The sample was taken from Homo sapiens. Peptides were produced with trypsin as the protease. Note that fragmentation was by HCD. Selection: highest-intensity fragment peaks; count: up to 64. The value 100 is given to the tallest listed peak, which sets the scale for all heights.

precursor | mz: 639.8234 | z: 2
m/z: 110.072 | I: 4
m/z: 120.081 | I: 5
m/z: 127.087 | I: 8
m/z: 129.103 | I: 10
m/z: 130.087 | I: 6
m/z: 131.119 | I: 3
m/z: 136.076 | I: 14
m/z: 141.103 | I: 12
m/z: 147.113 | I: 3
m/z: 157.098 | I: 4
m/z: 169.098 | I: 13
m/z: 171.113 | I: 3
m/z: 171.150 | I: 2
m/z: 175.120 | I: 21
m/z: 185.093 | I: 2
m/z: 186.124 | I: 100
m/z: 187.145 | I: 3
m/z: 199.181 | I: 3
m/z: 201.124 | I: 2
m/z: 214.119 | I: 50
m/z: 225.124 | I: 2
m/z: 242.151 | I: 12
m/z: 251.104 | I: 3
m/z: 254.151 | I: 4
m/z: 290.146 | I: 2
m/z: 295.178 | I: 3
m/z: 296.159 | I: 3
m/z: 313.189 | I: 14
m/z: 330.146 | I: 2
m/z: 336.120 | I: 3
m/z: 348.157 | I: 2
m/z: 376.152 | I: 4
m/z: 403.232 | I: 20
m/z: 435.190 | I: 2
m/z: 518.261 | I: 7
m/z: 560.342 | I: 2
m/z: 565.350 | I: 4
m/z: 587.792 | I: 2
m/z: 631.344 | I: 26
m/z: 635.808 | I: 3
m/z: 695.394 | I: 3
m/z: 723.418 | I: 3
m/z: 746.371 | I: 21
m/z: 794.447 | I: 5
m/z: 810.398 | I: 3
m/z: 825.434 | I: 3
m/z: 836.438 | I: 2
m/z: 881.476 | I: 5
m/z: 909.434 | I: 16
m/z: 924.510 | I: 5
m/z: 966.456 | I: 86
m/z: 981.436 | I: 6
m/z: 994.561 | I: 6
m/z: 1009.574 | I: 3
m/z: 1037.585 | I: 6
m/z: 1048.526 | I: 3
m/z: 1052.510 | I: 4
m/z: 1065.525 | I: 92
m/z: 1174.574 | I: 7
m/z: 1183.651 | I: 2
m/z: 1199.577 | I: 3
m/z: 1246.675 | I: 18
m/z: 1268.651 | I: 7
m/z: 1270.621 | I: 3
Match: NVVGYDLDLDR
Reliability: 99%
Molecular formula: C55H87N15O20 | Calculated mass: 1277.6252 Da | Mass error: +5.5 ppm | Explained intensity: 70% | From protein: Kelch-like protein 34 (KLHL34, Q8N239) | Protein positions: 591-601 | Protein's organism: Homo sapiens | Residues whose order the peaks leave open: N1-V2
Fragment annotation:
m/z 129.103: VG-28 internal
m/z 136.076: imm(Y)
m/z 157.098: VG internal
m/z 175.120: y1
m/z 186.124: a2
m/z 214.119: b2
m/z 290.146: y2
m/z 295.178: b3-18
m/z 296.159: b3-17
m/z 313.189: b3
m/z 336.120: GYD internal
m/z 403.232: y3
m/z 435.190: VGYD internal
m/z 518.261: y4
m/z 631.344: y5
m/z 746.371: y6
m/z 909.434: y7
m/z 966.456: y8
m/z 1065.525: y9